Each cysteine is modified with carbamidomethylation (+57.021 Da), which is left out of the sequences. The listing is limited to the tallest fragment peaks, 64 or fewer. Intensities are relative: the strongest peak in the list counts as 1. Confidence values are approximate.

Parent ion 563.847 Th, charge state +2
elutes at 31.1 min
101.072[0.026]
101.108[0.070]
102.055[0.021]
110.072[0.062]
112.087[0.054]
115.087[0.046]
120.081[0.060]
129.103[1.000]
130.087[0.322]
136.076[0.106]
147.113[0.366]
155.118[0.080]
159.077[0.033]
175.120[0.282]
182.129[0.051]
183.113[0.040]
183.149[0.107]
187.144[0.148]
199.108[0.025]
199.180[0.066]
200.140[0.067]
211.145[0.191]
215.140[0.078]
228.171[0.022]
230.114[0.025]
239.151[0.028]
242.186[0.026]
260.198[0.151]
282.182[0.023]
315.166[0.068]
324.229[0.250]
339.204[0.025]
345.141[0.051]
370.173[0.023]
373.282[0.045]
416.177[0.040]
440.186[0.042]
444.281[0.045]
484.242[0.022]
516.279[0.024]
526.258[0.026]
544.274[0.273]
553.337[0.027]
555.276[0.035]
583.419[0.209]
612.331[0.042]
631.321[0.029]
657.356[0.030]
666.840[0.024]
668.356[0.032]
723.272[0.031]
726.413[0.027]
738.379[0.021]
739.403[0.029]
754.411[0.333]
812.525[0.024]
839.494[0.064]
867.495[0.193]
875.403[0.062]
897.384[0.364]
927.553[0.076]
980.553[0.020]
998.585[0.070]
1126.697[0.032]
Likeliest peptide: KADTGAPLLIK (99%)
Monoisotopic mass: 1125.6758 Da; Explained intensity: 61%; Bond coverage: 7 of 10; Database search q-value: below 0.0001; Neutral mass: 1125.679 Da; Order taken from the database: T4-A6, P7-L8
Fragment assignments: 129.103 = y1-H2O+, 147.113 = y1+, 754.411 = b8+, 130.087 = y1-NH3+, 544.274 = b6+, 324.229 = PLL internal, 583.419 = y5+, 867.495 = b9+, 260.198 = y2+, 927.553 = y9+, 101.108 = a1+, 998.585 = y10+, 315.166 = b3+, 200.140 = b2+, 182.129 = b2-H2O+, 345.141 = ADTG internal, 373.282 = y3+, 183.113 = b2-NH3+, 726.413 = a8+, 526.258 = b6-H2O+, 242.186 = y2-H2O+, 230.114 = TGA internal, 339.204 = GAPL internal, 516.279 = a6+, 812.525 = y8+, 282.182 = APL internal

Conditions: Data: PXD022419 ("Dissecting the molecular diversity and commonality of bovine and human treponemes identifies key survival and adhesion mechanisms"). Conditions of this sample: material: cell pellet. Peptides were produced with trypsin as the protease. Mass spectrometer: Q Exactive.